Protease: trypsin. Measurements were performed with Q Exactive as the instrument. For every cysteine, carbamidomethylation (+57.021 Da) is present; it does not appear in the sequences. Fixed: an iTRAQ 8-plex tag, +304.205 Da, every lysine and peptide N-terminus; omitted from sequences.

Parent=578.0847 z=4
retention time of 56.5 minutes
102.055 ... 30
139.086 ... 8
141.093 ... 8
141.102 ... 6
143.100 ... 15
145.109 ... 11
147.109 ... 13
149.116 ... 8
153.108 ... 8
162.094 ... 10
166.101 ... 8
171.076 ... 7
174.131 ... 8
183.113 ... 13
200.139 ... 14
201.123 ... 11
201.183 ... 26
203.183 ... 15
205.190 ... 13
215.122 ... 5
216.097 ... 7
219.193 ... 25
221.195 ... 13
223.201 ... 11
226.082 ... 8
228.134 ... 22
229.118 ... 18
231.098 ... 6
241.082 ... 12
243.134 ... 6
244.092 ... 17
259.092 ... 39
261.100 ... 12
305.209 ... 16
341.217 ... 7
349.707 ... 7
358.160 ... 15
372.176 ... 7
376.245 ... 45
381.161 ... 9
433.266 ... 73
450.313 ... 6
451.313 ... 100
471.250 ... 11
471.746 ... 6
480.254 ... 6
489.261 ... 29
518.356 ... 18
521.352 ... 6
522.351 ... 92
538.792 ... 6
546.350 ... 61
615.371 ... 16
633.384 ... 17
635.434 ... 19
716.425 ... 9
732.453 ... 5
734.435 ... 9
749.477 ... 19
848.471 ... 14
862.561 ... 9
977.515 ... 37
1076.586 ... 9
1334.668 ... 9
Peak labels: 102.055 -> imm E | 183.113 -> internal LS-H2O | 200.139 -> internal LN-CO | 201.123 -> internal LS | 216.097 -> internal TN | 226.082 -> internal NE-H2O | 228.134 -> internal LN | 229.118 -> internal EV | 231.098 -> internal EE-CO | 241.082 -> internal EE-H2O | 243.134 -> internal EI | 244.092 -> internal NE | 259.092 -> internal EE | 305.209 -> tag ion | 341.217 -> internal ILN | 358.160 -> internal EVE | 372.176 -> internal EEI | 376.245 -> b1 | 433.266 -> b2 | 451.313 -> y1 | 518.356 -> a3 | 522.351 -> y2 | 546.350 -> b3 | 615.371 -> b4-H2O | 633.384 -> b4 | 635.434 -> y3 | 716.425 -> b5-H2O | 732.453 -> y4-NH3 | 734.435 -> b5 | 749.477 -> y4 | 848.471 -> b6 | 862.561 -> y5 | 977.515 -> b7 | 1076.586 -> b8 | 1334.668 -> b10
Peptide call: AGLSTNEVEEILNLAK
Probability: 99%
Monoisotopic mass: 2308.3099 Da | Mass error: -0.1 ppm | Matched intensity: 72% | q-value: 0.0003 | Protein: Glutathione S-transferase kappa 1 (gstK, G8XRJ9) | Protein positions: 143-158 | Observed mass: 2308.310 Da | Order taken from the database: none